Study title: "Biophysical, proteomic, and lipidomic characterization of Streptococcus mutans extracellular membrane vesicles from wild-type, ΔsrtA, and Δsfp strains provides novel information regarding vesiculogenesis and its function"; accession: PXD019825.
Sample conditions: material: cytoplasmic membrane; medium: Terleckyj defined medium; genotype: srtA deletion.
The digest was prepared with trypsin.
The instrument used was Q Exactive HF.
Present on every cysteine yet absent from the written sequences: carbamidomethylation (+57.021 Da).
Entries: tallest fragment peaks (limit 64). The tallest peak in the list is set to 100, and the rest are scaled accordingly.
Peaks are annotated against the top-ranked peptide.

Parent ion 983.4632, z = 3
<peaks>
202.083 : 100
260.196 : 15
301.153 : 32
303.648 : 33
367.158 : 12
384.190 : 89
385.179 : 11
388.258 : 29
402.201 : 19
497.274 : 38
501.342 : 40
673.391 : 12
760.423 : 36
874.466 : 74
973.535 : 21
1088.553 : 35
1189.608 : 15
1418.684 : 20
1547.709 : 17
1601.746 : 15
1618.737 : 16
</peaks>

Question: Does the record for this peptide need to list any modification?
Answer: No, nothing to report.

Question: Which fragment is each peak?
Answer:
  260.196 y2 +IK
  388.258 y3 +Q
  501.342 y4 +I
  673.391 y6 +GD
  760.423 y7 +S
  874.466 y8 +N
  973.535 y9 +V
  1088.553 y10 +D
  1189.608 y11 +T
  1418.684 y13 +DN
  1547.709 y14 +E
  202.083 b2 +SN
  301.153 b3 +V
  402.201 b4 +T
  1601.746 y15-NH3
  384.190 b4-H2O
  385.179 b4-NH3
  497.274 b5-H2O

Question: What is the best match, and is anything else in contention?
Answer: SNVTISAEDDGIQAEDNTDVNSGDIQIK [high, 99%]

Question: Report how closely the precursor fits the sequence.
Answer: Error +5.0 ppm vs. calculated m/z 983.4583.

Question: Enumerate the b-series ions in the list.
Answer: b2, b3 and b4.